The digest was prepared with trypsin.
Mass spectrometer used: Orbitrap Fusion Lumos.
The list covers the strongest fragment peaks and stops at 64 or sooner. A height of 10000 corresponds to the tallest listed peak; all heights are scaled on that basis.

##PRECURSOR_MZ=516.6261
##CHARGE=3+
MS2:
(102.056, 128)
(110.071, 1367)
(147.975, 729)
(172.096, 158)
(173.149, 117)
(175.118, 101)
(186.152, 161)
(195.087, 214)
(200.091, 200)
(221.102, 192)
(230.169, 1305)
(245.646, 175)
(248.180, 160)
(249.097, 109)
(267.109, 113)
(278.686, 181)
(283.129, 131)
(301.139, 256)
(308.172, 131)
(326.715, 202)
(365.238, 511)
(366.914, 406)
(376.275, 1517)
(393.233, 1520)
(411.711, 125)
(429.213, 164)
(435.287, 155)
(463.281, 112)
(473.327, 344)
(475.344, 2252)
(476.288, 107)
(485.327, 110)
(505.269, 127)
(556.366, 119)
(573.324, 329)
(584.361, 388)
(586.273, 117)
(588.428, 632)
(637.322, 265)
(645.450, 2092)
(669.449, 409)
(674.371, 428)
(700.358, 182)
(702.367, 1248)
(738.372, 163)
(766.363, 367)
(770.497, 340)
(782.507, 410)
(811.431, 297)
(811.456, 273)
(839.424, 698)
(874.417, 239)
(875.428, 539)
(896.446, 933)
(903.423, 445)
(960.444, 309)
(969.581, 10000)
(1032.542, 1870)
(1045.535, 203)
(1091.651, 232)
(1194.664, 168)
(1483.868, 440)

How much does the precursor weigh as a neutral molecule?
Taking the proton mass 1.00728 off the m/z and then multiplying by 3 gives 1546.856 Da.

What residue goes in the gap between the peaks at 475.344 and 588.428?
It works out to 113.084, which fits leucine or isoleucine (L/I) (residue mass 113.084).

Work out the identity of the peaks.
376.28	y(1)
475.34	y(2)
588.43	y(3)
645.45	y(4)
782.51	y(5)
393.23	b(1)
637.32	b(3)
766.36	b(4)
903.42	b(5)
960.44	b(6)
573.32	b(3)-64
702.37	b(4)-64
839.42	b(5)-64
896.45	b(6)-64
365.24	a(1)
738.37	a(4)
875.43	a(5)
308.17	HGI internal
102.06	Imm-E
110.07	Imm-H
230.17	intact tag

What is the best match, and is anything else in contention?
[+229.1629]-YPM[+15.9949]EHGIVK[+229.1629], probability 99%

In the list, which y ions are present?
y1, y2, y3, y4 and y5.

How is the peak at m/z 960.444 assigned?
What appears at m/z 960.444 is b(6), namely the first 6 residues (YPMEHG), charge 1+.